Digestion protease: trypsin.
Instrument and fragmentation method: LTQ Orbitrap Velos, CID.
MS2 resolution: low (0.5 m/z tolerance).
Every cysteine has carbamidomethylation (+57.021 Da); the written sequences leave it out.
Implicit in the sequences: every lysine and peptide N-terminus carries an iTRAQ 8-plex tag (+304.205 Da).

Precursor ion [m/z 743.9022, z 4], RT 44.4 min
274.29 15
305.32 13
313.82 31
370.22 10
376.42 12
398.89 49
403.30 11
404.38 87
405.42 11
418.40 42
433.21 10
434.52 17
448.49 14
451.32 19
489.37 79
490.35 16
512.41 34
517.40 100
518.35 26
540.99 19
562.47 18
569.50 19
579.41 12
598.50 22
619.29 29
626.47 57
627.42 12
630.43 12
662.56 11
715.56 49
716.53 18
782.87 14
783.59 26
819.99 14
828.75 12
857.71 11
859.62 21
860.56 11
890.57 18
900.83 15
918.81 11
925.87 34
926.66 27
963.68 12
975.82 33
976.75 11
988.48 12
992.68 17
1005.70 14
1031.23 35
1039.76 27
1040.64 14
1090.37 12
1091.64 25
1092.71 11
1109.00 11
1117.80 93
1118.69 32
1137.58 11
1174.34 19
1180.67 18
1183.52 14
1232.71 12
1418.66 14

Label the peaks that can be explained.
274.29 y2+ +VR; 403.30 y3+ +E; 630.43 y5+ +NL; 859.62 y7+ +DN; 988.48 y8+ +E; 1232.71 y10+ +DE; 1418.66 y12+ +GE; 925.87 y13++ +K; 975.82 y14++ +V; 1039.76 y15++ +Q; 1174.34 y18++ +LGV; 418.40 b1+ +L; 489.37 b2+ +A; 626.47 b3+ +H; 313.82 b3++; 398.89 b5++ +LG; 448.49 b6++ +V; 512.41 b7++ +Q; 819.99 b17+++; 857.71 b18+++ +L; 900.83 b19+++ +E; 1005.70 b7-H2O+; 598.50 a3+; 1117.80 y17++ or y9+; 490.35 b2+ M+1; 627.42 b3+ M+1; 860.56 y7+ M+1

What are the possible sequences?
LAHLGVQVKGEDEEDNNLEVR (prob. 0.99)

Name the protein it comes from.
Dolichyl-diphosphooligosaccharide--protein glycosyltransferase subunit 1 (Rpn1, P07153, Rattus norvegicus), residues 79 to 99.

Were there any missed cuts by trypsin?
1, C-terminal to K9.